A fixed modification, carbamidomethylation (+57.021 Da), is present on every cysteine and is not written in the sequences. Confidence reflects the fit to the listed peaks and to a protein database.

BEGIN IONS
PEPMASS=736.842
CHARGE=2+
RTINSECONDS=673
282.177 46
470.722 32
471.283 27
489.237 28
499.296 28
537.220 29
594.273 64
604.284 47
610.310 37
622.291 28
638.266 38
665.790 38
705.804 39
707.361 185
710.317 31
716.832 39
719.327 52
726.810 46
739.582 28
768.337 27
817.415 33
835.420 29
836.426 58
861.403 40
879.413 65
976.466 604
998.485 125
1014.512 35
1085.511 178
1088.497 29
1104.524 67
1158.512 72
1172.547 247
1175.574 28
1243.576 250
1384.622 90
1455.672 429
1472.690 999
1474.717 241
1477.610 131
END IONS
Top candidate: TQASSYQLSSSGTR (0.99)
Molecular formula: C59H97N19O25 | Share of listed intensity explained: 50% | Bonds covered: 7 of 13 | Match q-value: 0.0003 | Order not shown by the fragments: T1-Q2, S9-R14
Fragment assignments:
489.237 y(5)-H2O
594.273 y(6)
622.291 y(12)^2
638.266 b(6)
707.361 y(7)
817.415 y(8)-H2O
835.420 y(8)
861.403 b(8)-H2O
879.413 b(8)
998.485 y(9)
1085.511 y(10)
1172.547 y(11)
1243.576 y(12)
1472.690 prec

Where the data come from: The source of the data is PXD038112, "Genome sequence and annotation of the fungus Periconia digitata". Sampled organism(s): Periconia digitata. Proteomic data were generated to support genome annotation of the fungus Periconia digitata, grown in several liquid media. Mycelium proteins were extracted sequentially with different buffers and analysed by LC-MS/MS. The enzyme used for digestion was trypsin. Analysis was carried out on timsTOF Pro.